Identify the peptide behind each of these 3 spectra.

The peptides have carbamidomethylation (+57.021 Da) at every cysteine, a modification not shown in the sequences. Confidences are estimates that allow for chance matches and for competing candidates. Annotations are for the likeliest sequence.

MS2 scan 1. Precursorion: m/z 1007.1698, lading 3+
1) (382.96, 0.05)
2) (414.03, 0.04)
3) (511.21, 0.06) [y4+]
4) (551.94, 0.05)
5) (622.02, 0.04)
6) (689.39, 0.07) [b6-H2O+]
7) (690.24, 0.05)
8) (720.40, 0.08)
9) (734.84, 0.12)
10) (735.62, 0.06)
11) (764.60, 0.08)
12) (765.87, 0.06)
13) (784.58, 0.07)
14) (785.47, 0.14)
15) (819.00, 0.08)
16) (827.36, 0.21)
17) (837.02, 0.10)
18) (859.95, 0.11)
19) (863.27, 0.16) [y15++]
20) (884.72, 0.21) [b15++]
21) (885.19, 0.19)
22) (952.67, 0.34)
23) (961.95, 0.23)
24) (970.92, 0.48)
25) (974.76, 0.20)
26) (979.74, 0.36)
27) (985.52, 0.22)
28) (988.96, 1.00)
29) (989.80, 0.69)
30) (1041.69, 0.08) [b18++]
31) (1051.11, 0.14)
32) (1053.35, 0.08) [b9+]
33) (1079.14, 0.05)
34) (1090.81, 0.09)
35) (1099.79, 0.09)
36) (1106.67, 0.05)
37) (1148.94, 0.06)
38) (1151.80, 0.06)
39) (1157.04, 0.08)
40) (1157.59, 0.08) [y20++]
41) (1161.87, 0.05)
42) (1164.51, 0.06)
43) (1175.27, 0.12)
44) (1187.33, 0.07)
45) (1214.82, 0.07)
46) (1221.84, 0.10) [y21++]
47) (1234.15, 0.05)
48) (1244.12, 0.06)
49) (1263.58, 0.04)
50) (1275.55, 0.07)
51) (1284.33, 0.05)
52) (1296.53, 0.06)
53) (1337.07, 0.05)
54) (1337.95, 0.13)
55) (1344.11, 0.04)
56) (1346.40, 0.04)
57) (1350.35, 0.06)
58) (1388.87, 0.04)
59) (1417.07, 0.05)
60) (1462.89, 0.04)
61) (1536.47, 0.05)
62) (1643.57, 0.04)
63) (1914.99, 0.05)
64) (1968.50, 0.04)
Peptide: (+42.01)-ASETFEFQAEITQLMSLIINTVYSNK, fairly confident, 90%

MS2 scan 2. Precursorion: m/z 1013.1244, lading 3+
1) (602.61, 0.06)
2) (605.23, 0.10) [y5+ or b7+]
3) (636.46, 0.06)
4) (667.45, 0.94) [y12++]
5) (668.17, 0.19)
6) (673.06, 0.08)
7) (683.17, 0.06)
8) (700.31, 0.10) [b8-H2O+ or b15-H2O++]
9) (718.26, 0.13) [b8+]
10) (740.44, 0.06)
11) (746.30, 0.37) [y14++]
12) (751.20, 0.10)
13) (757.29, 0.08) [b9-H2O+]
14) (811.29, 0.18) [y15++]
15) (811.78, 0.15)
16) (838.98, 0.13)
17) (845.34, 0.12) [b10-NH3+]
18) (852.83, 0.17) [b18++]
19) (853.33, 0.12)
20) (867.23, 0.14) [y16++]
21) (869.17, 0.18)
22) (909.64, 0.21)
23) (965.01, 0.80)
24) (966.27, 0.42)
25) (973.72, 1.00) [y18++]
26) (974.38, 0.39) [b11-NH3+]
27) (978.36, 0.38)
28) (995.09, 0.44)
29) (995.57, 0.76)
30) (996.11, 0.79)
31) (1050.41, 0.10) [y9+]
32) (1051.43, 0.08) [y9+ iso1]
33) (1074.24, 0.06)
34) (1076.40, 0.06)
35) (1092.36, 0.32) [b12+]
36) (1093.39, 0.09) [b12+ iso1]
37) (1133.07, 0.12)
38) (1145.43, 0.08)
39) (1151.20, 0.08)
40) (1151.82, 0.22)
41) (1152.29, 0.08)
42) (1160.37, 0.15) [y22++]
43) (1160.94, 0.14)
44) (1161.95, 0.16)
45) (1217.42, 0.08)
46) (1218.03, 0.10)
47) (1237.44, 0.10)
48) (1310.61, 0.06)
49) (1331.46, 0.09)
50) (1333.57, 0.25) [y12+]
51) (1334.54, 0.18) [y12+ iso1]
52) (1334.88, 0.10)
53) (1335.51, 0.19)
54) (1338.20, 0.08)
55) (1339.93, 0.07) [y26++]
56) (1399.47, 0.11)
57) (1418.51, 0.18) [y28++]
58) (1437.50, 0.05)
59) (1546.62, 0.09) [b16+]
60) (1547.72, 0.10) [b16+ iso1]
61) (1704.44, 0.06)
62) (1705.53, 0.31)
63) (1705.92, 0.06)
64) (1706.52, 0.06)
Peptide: NSSATGSIGSETPDLEGTPGEESTQEETVK, fairly confident, 90%

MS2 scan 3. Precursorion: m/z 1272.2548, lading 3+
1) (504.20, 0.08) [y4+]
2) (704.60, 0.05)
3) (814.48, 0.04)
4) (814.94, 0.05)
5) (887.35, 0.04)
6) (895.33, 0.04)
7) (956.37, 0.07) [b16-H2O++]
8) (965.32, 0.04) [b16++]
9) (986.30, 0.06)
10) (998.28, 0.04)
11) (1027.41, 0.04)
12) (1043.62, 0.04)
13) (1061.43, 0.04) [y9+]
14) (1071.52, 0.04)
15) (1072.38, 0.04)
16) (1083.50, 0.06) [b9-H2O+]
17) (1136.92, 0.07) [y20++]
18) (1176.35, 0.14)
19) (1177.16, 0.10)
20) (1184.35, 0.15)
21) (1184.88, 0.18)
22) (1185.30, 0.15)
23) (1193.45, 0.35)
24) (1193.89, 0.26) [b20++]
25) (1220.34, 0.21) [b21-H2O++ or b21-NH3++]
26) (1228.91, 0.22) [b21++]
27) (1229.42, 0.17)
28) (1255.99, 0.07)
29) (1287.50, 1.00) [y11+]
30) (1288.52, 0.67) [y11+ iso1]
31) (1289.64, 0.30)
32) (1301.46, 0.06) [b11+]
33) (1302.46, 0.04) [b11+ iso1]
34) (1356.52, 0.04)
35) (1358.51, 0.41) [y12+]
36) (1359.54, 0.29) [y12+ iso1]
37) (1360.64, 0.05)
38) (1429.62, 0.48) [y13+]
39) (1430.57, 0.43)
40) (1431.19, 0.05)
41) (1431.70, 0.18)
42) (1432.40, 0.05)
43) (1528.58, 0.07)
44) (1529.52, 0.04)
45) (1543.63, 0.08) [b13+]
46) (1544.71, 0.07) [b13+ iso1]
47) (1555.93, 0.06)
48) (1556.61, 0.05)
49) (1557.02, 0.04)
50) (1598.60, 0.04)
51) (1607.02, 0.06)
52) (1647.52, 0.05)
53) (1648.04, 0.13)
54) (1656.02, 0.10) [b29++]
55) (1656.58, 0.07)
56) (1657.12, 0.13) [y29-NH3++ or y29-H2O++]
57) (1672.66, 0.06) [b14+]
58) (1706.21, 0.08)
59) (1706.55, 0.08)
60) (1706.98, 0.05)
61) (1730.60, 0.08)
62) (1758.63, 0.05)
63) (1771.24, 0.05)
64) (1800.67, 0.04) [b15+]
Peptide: EQVKEEEQTAEELEQEQDNVAAPEEEVTVVEEK, fairly confident, 90%

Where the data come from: Organism: Saccharomyces cerevisiae. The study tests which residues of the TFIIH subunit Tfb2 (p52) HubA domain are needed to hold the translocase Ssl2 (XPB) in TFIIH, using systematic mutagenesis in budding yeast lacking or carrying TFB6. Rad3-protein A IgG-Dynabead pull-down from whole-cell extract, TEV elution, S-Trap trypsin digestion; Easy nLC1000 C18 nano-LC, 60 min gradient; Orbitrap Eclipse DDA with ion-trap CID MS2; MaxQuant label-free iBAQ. For digestion, trypsin was used. MS instrument: Orbitrap Eclipse. The fragment scans are low resolution (about ±0.5 m/z).